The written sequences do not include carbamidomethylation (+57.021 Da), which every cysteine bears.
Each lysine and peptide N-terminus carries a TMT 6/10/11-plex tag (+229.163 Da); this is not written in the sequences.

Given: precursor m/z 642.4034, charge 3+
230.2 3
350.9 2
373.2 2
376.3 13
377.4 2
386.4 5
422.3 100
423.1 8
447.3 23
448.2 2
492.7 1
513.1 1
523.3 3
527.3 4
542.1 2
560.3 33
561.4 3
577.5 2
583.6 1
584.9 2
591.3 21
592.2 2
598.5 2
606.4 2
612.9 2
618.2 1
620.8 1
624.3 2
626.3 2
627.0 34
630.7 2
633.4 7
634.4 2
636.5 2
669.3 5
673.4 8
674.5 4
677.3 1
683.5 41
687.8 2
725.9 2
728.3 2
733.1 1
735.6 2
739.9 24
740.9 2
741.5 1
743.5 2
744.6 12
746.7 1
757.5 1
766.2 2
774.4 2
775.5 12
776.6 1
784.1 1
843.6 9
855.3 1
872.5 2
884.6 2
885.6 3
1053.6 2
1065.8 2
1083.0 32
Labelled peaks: 376.3 = y1 | 377.4 = y1 isotope | 386.4 = b1 | 422.3 = b5^2 | 447.3 = y2 | 448.2 = y2 isotope | 527.3 = b7^2 | 560.3 = y3 | 561.4 = y3 isotope | 591.3 = b8^2 | 598.5 = b3-NH3 | 627.0 = b9^2 | 673.4 = y4 | 683.5 = b10^2 | 739.9 = b11^2 | 744.6 = y5 | 775.5 = b12^2 | 843.6 = b5 | 872.5 = y6 | 1053.6 = b7
Best match: RTQIDPLQAILAK
Match confidence: near certain, 99%
Modifications: only the fixed ones
Elemental formula: C81[13C]8H155N21[15N]2O23
Mass error: +0.4 ppm
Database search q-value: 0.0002
Protein match: Eukaryotic translation initiation factor 4G (PAPYR_1561, A0ABQ8URW8)
Residues whose order the peaks leave open: T2-D5, P6-L7

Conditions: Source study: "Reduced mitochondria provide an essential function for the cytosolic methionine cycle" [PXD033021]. This one is from Paratrimastix pyriformis. The sample: material: cells; tmt channels: differential centrifugation subcellular fractions (LOPIT). The peptides result from digestion with trypsin. Instrument: Orbitrap Fusion (fragmentation by CID). The fragment scans are low resolution (about ±0.5 m/z).